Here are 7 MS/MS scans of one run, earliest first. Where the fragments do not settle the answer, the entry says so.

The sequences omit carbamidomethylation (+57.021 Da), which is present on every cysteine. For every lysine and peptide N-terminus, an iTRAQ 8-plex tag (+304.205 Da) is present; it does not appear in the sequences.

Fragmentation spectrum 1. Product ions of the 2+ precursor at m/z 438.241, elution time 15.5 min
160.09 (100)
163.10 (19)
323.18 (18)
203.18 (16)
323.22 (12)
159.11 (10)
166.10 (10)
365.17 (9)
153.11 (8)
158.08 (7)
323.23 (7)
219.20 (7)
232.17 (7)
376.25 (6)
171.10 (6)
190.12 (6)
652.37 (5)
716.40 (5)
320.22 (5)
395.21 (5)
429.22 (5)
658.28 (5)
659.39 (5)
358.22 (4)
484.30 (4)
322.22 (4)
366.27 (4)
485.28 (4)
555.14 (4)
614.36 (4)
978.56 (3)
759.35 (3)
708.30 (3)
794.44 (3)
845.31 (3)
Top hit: no peptide assigned

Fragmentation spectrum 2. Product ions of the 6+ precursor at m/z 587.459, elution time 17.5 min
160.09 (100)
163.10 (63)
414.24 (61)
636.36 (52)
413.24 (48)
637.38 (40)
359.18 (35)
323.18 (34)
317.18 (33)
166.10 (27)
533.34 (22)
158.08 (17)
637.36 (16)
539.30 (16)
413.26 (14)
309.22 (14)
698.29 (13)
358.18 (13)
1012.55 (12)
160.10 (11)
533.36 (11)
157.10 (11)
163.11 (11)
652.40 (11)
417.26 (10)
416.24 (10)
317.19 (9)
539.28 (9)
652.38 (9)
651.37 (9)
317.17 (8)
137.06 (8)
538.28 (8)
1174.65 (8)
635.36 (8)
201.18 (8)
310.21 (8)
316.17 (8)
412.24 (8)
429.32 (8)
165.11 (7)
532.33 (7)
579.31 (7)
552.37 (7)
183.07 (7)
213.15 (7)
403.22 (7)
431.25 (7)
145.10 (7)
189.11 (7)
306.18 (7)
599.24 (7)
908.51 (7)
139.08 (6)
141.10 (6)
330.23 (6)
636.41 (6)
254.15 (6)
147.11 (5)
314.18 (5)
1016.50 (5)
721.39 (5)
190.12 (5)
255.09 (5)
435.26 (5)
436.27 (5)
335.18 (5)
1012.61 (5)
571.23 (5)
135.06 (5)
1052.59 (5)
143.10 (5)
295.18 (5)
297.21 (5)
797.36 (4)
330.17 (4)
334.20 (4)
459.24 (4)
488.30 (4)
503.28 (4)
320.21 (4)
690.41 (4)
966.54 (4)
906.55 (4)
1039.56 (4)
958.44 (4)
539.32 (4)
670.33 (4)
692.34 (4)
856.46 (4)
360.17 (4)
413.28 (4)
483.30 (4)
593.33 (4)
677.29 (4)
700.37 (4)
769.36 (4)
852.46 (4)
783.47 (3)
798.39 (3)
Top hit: SSPGGSPVSPAPPLTDHSDGNTGGSSVGPQLLSR, probability 60%; or YYIGFRYVHPLTEEAIEEMERDGLER, probability 15%
Another sequence also explains some of the peaks.
Peaks accounted for, taking the likeliest candidate:
y8²⁺	435.26
y12²⁺	579.31
b7-H2O	856.46

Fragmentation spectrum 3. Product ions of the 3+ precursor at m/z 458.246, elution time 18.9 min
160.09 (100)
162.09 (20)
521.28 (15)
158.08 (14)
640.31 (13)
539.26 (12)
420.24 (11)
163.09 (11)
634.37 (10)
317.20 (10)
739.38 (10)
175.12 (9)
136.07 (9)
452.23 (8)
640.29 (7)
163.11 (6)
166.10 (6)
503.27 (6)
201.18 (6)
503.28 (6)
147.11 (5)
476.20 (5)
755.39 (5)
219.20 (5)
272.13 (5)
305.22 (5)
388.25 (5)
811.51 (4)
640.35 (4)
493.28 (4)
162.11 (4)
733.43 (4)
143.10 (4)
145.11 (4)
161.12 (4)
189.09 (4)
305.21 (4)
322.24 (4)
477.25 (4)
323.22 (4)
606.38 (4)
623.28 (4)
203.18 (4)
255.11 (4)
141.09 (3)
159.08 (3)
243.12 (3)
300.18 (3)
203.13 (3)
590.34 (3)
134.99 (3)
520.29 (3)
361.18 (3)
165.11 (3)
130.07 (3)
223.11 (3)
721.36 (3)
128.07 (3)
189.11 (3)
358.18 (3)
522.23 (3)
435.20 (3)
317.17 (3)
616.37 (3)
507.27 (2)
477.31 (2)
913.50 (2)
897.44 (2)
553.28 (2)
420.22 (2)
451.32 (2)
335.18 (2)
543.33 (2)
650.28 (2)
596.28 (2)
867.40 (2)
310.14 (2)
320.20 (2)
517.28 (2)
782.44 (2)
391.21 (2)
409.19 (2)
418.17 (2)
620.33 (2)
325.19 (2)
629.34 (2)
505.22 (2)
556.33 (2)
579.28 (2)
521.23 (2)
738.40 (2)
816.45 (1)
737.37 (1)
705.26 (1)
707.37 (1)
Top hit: unidentified

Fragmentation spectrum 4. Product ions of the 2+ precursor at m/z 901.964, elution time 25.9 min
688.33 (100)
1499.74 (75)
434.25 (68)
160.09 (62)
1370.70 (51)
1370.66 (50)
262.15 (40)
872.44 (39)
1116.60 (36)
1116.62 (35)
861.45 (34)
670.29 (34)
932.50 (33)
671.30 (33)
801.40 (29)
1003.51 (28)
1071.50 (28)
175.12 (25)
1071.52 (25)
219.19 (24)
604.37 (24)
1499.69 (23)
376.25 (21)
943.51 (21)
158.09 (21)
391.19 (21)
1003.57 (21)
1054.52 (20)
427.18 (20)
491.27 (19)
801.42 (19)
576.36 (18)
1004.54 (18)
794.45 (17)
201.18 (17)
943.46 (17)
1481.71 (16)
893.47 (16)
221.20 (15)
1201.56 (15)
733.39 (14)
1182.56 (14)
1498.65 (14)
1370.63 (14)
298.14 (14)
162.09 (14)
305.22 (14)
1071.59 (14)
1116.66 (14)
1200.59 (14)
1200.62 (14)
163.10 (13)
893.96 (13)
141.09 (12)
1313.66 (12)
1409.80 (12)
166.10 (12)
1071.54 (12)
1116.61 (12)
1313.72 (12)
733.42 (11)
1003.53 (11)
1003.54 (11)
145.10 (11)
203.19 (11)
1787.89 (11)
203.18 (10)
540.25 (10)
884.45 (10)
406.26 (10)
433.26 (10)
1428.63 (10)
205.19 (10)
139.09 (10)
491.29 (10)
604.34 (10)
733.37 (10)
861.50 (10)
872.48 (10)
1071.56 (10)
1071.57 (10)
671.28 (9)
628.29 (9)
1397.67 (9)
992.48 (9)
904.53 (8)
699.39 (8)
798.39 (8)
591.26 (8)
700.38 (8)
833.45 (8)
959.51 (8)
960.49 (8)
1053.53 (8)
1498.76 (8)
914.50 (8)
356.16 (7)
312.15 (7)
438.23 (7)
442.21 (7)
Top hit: no reliable match

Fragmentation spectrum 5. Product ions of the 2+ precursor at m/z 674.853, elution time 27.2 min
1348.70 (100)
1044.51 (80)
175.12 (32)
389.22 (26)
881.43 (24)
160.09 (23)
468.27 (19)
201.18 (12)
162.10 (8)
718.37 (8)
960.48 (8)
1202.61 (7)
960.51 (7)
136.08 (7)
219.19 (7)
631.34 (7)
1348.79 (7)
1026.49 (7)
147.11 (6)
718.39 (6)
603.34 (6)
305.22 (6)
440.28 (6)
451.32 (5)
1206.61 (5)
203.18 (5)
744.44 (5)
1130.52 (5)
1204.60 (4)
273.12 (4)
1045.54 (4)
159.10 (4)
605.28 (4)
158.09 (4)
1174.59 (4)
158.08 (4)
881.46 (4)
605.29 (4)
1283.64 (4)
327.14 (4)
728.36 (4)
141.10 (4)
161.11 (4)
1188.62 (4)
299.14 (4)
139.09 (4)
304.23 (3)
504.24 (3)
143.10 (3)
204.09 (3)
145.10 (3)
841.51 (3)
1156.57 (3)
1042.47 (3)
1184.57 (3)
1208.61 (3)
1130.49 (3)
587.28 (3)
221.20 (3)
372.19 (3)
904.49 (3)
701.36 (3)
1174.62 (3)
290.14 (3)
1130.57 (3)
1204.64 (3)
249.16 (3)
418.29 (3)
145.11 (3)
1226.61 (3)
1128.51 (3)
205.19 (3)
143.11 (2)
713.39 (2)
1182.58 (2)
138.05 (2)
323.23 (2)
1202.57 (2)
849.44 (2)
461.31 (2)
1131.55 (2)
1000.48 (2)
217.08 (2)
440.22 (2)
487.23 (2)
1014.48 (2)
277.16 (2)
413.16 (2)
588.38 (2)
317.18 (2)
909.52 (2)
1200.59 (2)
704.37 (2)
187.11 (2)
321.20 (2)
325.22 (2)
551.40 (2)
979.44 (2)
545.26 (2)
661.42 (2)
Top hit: YYLTDVDR, probability 95%
Peaks accounted for:
Imm-Y	136.08
y1-NH3	158.09
y1	175.12
y2-NH3	273.12
y2	290.14
y3-NH3	372.19
y3	389.22
a1	440.28
b1	468.27
y4	504.24
y5-H2O	587.28
a2	603.34
y5	605.29
b2	631.34
y6-NH3	701.36
y6	718.37
y7	881.43
b5	960.51
b7-H2O	1156.57
b7	1174.59
precursor	1348.70

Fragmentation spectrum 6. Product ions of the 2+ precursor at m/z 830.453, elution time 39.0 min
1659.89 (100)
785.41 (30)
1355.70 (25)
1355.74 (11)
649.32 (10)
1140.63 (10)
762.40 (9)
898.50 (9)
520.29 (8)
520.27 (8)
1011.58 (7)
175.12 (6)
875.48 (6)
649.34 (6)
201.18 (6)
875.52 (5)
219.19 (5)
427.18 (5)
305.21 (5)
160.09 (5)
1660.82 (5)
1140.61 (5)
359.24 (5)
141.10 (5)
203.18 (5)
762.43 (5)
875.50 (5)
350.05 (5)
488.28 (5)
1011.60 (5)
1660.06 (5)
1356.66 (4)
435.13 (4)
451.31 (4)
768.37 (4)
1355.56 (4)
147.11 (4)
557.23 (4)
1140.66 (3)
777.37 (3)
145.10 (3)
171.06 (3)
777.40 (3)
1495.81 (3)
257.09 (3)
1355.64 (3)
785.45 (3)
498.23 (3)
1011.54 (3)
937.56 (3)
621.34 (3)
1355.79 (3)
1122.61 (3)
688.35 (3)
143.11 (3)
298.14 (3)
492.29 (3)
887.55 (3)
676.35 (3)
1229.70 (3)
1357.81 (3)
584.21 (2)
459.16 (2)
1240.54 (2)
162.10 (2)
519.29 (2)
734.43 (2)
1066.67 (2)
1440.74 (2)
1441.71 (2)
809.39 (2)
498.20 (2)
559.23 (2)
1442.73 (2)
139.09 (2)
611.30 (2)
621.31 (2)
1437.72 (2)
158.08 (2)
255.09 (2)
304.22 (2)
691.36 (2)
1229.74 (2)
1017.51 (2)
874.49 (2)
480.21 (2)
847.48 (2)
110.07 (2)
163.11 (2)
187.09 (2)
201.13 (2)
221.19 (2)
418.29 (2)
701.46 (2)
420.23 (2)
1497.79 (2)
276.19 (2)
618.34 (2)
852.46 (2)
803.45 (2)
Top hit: no peptide assigned

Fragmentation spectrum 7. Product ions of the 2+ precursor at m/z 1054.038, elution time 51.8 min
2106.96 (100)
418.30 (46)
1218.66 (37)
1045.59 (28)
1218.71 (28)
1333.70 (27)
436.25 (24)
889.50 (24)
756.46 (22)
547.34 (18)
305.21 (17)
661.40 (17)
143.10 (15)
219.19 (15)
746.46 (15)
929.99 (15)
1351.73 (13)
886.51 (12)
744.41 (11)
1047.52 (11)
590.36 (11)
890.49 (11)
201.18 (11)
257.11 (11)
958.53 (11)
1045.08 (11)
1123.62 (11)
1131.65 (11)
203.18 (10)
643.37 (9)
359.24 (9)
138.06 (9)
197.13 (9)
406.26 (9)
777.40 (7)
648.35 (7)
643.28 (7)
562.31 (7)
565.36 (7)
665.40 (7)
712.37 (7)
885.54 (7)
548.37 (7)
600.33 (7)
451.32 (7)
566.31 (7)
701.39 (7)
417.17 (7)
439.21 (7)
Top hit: not identified

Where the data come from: Sample from Mus musculus. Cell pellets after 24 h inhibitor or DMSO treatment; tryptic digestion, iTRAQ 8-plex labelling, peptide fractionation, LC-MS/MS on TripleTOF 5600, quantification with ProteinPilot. Sample details: material: cultured fibroblast cells; time: 24 h treatment; medium: DMEM with 10% fetal bovine serum; mixed in run: normal NIH-3T3 and Ras-transformed NIH-3T3 cells treated with vehicle (DMSO), geldanamycin, PU-H71 or pochoxime A. enzyme=trypsin. Instrument = TripleTOF 5600.